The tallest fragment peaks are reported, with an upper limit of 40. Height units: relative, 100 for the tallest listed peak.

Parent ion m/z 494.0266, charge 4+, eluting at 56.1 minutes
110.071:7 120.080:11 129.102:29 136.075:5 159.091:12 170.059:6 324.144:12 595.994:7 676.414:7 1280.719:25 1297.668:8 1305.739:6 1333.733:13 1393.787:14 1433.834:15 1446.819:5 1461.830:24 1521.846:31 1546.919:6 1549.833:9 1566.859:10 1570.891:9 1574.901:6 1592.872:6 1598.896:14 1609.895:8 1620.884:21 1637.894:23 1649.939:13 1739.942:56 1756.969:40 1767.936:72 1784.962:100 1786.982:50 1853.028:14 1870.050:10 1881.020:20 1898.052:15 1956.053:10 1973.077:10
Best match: WHKGALYRIGDLRAFLG [0.99]
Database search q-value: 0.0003
Source protein: SLC3A2 protein (SLC3A2, Q08DL0)
Measured neutral mass: 1972.077 Da
Order not shown by the fragments: W1-H2, G4-A5, L6-D11, L12-R13
Annotated peaks: 110.071 Imm-H | 120.080 Imm-F | 136.075 Imm-Y | 159.091 Imm-W | 324.144 b2 | 676.414 y6 | 1297.668 b11 | 1393.787 y12 | 1446.819 y13-H2O | 1521.846 y14 | 1549.833 b13-NH3 | 1566.859 b13 | 1609.895 a14 | 1637.894 b14 | 1649.939 y15 | 1756.969 a15 | 1767.936 b15-NH3 | 1784.962 b15 | 1870.050 a16 | 1881.020 b16-NH3 | 1898.052 b16 | 1973.077 prec

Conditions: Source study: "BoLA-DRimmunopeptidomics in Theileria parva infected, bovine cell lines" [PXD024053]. The sample was taken from Bos taurus. No protease step here; the peptides were measured undigested.